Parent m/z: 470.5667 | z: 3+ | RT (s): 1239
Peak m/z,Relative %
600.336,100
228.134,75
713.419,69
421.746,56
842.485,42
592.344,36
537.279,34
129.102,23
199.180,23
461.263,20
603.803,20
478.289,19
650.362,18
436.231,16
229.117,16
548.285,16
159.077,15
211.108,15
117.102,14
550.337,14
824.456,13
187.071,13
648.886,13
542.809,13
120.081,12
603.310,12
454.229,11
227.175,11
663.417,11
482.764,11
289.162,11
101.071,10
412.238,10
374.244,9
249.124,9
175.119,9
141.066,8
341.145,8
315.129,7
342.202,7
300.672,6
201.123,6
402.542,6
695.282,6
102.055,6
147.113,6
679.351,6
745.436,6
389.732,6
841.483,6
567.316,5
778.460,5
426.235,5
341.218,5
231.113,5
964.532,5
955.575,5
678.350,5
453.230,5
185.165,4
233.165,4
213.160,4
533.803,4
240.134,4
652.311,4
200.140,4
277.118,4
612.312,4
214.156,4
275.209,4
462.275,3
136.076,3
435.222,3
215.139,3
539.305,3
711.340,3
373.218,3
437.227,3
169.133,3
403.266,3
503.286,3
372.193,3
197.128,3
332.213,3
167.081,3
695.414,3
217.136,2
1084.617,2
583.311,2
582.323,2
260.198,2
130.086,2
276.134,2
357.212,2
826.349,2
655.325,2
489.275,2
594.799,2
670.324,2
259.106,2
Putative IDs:
  GEQMGEKITFGGR (99%)
Modified residues: none; Molecular formula: C59H96N18O20S; Calculated monoisotopic mass: 1408.6769 Da; Explained intensity: 21%; Cleavages seen: 9 of 12; Taxon: Cellulophaga lytica
Matched peaks: 537.279 y5+; 603.803 y11-NH3++; 650.362 y6+; 436.231 y4+; 548.285 y10++; 159.077 a2+; 187.071 b2+; 120.081 imm(F); 603.310 y11-H2O++; 482.764 y9++; 289.162 y3+; 101.071 imm(Q); 175.119 y1+; 315.129 b3+; 102.055 imm(E); 389.732 y7++; 778.460 y7+; 612.312 y11++
Probable co-eluting peptide: VQIPENIK (2+, m/z 470.78): 147.113 y1+; 228.134 b2+; 260.198 y2+; 341.218 b3+; 503.286 y4+; 567.316 b5+; 600.336 y5+; 713.419 y6+; 841.483 y7+

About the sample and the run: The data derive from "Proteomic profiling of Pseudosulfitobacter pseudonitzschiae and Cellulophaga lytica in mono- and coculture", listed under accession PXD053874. Species in the dataset: Cellulophaga lytica and Pseudosulfitobacter pseudonitzschiae. Recorded for this sample: material: cells from agar colonies; medium: RMAR agar (1.2% agar). Proteolysis was carried out with trypsin. Peptides were fragmented with HCD and the spectra were recorded on Orbitrap Exploris 480.